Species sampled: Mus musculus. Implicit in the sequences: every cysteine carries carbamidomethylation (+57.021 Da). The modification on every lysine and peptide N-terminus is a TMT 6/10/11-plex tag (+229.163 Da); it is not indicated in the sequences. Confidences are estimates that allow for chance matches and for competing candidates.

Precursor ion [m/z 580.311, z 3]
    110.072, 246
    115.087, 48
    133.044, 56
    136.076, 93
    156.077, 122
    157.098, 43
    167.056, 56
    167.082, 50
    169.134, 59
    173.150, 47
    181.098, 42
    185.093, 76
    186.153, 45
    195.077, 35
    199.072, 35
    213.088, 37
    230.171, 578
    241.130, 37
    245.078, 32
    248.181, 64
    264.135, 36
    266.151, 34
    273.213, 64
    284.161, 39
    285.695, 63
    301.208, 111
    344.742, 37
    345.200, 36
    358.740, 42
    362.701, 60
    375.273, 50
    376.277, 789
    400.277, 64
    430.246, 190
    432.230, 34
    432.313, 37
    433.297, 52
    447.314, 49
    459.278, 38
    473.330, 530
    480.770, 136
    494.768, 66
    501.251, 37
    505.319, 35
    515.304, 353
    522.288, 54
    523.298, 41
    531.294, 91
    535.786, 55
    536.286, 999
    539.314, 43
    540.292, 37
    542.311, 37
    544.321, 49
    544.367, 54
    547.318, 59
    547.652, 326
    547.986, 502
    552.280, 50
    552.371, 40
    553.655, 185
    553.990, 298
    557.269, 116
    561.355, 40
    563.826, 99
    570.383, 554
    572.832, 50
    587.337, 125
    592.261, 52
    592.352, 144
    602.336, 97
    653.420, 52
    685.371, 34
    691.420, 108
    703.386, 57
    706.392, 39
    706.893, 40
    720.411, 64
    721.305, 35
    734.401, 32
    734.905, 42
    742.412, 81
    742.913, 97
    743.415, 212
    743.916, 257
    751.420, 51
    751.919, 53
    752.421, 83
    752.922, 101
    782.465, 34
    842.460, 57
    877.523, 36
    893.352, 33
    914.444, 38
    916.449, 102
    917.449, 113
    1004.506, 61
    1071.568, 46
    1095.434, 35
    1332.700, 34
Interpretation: AVN[Deamidated]STRET[Phospho]PPK
Chance of being right: 0.99
Modified residues: deamidation on N3 and phosphorylation on T8
Chemical formula: C66[13C]8H126N17[15N]2O26P
Matched intensity: 52%
Bond coverage: 10 of 10
Protein match: Heterochromatin protein 1-binding protein 3 (Hp1bp3, Q3TEA8)
Residues: 44-54
Protein's organism: Mus musculus
Order not shown by the fragments: none
Labelled peaks: 536.286 b8-H3PO4²⁺ | 376.277 y1 | 230.171 cleaved tag | 570.383 y3 | 473.330 y2 | 547.986 precursor-H3PO4³⁺ iso1 | 515.304 b3 | 547.652 precursor-H3PO4³⁺ | 430.246 b6²⁺ | 301.208 b1 | 563.826 y8-H3PO4²⁺ | 602.336 b4 | 494.768 b7²⁺ | 273.213 a1 | 400.277 b2 | 285.695 y3²⁺ | 703.386 b5 | 842.460 b6-NH3 | 653.420 y4-H3PO4 | 1071.568 b8-H3PO4 | 552.371 y3-H2O | 685.371 b5-H2O | 782.465 y5-H3PO4